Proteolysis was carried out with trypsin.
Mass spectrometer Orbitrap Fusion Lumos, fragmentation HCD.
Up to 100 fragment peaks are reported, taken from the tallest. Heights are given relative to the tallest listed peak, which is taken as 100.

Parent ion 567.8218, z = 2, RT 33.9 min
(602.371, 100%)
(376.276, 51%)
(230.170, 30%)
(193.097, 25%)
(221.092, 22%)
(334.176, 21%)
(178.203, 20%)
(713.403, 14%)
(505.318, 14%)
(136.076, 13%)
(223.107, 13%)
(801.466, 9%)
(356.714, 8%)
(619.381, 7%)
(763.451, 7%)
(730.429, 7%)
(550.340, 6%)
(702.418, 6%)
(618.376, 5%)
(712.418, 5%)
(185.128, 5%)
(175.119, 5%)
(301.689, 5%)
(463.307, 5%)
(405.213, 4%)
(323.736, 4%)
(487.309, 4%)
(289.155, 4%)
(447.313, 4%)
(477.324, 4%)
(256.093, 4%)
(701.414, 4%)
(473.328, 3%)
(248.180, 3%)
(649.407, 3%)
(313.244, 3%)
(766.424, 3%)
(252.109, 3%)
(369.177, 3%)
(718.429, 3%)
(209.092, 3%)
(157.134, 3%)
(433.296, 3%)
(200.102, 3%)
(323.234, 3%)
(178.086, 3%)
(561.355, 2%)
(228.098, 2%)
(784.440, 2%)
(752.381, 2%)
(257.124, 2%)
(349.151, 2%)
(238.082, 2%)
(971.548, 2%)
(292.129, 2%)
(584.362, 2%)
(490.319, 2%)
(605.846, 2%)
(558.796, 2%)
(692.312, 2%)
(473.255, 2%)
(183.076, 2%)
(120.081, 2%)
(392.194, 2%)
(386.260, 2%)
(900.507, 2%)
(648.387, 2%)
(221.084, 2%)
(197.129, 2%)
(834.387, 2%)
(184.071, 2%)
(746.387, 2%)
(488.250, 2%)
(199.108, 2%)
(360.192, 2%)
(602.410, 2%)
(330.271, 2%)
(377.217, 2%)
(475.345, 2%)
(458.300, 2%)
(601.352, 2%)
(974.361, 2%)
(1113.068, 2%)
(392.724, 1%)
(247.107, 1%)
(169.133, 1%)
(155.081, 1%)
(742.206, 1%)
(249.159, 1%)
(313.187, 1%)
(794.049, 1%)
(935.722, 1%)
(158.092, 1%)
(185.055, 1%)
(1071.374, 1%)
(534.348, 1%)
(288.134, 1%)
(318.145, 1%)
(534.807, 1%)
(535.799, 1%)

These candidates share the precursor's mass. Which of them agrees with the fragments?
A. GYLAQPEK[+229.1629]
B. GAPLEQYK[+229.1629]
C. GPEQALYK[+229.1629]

Choose A, GYLAQPEK[+229.1629].

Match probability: 0.99
Marked peaks: 136.076: immonium Y, 157.134: internal LA-CO, 185.128: internal LA, 193.097: a2+, 200.102: internal AQ, 221.092: b2+, 230.170: intact tag, 313.187: internal LAQ, 334.176: b3+, 356.714: y4-H2O++, 376.276: y1+, 377.217: a4+, 392.724: y5-NH3++, 405.213: b4+, 487.309: y2-H2O+, 505.318: y2+, 584.362: y3-H2O+, 602.371: y3+, 712.418: y4-H2O+, 713.403: y4-NH3+, 730.429: y4+, 784.440: y5-NH3+, 801.466: y5+